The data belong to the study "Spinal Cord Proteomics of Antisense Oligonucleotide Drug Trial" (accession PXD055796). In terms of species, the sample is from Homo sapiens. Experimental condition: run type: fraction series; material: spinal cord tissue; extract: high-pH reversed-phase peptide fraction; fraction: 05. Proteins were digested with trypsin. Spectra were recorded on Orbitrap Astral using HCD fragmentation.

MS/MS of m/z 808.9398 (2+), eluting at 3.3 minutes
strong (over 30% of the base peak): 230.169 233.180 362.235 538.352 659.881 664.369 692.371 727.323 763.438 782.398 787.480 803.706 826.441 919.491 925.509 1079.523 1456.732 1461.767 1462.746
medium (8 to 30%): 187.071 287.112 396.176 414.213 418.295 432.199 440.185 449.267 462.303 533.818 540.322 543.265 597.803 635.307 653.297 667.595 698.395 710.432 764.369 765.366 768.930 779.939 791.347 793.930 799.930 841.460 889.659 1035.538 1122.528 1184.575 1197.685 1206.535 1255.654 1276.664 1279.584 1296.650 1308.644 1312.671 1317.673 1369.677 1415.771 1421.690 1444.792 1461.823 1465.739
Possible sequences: {"[TMTpro]-GSGWVQC[Carbamidomethyl]SK[TMTpro]": 0.99}
Modifications: a TMTpro tag on the N-terminus, carbamidomethylation on C7 and a TMTpro tag on K9
Elemental formula: C58[13C]14H115N15[15N]4O20S
Monoisotopic mass: 1615.8638 Da
Error: +0.8 ppm
Share of listed intensity explained: 30%
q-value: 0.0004
Protein: Disintegrin and metalloproteinase domain-containing protein 11 (ADAM11, O75078)
Organism: Homo sapiens
Measured neutral mass: 1615.865 Da
Labelled peaks:
664.37  a4
692.37  b4
919.49  b6
362.24  b1
538.35  y2
1079.52  b7
925.51  y5
826.44  y4
449.27  b2
698.40  y3
1255.65  y8
799.93  precursor-H2O++
414.21  int(WVQ)